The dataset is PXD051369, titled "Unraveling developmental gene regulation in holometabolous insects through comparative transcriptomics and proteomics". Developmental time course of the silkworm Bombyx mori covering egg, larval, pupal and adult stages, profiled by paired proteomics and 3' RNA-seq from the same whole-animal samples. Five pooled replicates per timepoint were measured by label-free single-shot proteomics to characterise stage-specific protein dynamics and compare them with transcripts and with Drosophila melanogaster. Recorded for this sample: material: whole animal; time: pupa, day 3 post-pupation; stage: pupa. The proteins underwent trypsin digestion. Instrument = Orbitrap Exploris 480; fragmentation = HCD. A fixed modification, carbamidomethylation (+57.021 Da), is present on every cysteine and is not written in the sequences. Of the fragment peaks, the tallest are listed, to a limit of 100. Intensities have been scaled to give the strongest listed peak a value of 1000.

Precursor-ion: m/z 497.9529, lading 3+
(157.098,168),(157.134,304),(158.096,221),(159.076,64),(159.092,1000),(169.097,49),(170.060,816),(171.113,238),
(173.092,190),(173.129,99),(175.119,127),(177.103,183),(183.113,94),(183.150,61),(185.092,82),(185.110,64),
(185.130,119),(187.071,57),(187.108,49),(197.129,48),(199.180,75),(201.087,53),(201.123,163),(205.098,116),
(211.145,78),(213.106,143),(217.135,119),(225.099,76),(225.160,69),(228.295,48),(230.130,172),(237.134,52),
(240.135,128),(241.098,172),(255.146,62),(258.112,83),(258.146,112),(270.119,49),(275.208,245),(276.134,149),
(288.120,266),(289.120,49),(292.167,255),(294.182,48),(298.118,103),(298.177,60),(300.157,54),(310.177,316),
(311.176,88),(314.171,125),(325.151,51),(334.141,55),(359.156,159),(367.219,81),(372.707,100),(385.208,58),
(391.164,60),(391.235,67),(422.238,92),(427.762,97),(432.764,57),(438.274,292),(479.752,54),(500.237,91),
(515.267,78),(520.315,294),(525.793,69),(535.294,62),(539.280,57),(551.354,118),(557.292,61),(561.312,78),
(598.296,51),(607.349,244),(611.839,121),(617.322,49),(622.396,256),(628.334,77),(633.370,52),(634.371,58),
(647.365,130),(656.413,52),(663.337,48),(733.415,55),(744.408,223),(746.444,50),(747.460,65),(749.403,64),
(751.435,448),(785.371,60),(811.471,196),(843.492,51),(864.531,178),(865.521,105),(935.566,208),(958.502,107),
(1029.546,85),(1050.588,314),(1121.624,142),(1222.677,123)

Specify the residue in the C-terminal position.
Residue: lysine (K).

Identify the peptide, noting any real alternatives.
LGVTADAIEAIYKK (almost certain, 99%)

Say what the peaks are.
y2 (275.21); y3 (438.27); y4 (551.35); y5 (622.40); y6 (751.44); y7 (864.53); y7^2 (432.76); y8 (935.57); y9 (1050.59); y9^2 (525.79); y10 (1121.62); y10^2 (561.31); y11 (1222.68); y11^2 (611.84); b2 (171.11); b6 (557.29); b7 (628.33); y6-H2O (733.42); y6-H2O^2 (367.22); b6-H2O (539.28); internal-GVT-H2O (240.14); internal-GVT (258.15); internal-TAD (288.12); internal-DAI (300.16); internal-AIE (314.17); internal-TADA (359.16); internal-AIEA (385.21)

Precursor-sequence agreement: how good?
Error +1.6 ppm vs. calculated m/z 497.9521.